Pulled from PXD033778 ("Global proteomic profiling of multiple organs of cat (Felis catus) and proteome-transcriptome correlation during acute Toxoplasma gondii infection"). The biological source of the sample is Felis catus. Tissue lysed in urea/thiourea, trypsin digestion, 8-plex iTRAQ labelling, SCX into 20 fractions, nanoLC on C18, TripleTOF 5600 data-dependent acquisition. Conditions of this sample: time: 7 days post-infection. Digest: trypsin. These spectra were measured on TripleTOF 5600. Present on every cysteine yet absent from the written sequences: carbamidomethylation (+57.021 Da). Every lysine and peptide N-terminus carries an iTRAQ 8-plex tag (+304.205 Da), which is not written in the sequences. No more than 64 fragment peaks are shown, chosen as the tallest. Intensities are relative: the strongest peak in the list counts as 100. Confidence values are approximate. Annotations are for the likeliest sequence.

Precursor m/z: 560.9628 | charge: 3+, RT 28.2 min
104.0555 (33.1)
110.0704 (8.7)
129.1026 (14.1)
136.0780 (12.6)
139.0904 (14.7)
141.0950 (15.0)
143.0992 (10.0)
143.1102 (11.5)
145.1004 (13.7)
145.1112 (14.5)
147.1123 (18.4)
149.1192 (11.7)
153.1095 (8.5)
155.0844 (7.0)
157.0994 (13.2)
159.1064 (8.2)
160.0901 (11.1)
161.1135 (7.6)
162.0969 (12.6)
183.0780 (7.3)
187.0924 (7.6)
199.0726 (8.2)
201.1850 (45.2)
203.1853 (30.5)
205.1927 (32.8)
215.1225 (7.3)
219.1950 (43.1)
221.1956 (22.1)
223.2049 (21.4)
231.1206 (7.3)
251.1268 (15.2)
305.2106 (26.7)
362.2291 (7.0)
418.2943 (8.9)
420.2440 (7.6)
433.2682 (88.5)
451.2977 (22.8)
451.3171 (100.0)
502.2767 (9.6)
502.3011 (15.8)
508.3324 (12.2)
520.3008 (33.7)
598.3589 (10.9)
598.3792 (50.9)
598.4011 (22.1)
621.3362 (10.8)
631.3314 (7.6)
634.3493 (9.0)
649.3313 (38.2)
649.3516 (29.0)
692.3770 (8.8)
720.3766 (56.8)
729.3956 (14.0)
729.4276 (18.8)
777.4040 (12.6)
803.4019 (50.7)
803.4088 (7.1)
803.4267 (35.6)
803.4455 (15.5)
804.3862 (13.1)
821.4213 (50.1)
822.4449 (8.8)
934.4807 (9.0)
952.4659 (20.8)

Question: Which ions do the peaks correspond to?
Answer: y1 451.3171; y2 598.3792; y3 729.4276; b1 433.2682; b2 520.3008; b3 649.3516; b4 720.3766; b5 821.4213; b6 952.4659; b2-H2O 502.3011; b3-H2O 631.3314; b5-H2O 803.4267; b5-NH3 804.3862; a3 621.3362; imm(M) 104.0555; cleaved tag 305.2106

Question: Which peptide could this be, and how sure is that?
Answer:
1) QSEATMMFK (confidence 99%)